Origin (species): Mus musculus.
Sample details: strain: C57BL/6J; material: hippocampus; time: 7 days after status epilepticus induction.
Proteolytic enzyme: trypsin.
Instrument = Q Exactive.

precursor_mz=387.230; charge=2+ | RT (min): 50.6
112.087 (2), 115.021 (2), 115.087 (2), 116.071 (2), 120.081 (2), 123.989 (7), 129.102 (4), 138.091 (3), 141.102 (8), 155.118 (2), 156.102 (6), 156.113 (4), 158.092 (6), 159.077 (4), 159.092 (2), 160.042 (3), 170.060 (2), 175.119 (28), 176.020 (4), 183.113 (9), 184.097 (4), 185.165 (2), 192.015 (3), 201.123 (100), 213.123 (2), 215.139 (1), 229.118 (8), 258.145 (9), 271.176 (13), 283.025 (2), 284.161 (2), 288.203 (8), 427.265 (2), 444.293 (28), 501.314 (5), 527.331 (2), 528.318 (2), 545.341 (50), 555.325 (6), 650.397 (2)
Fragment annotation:
Imm-R-NH3: 112.087
y1-NH3: 158.092
int TG: 159.077
y1: 175.119
a2: 201.123
int LT: 215.139
b2: 229.118
int TGV: 258.145
y2-NH3: 271.176
y2: 288.203
y4-NH3: 427.265
y4: 444.293
y5-H2O: 527.331
y5-NH3: 528.318
y5: 545.341
Top hit: DLTGVLR, probability 0.90
Modifications: none | Molecular formula: C33H60N10O11 | Explained intensity: 75% | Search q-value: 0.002 | Precursor neutral mass: 772.445 Da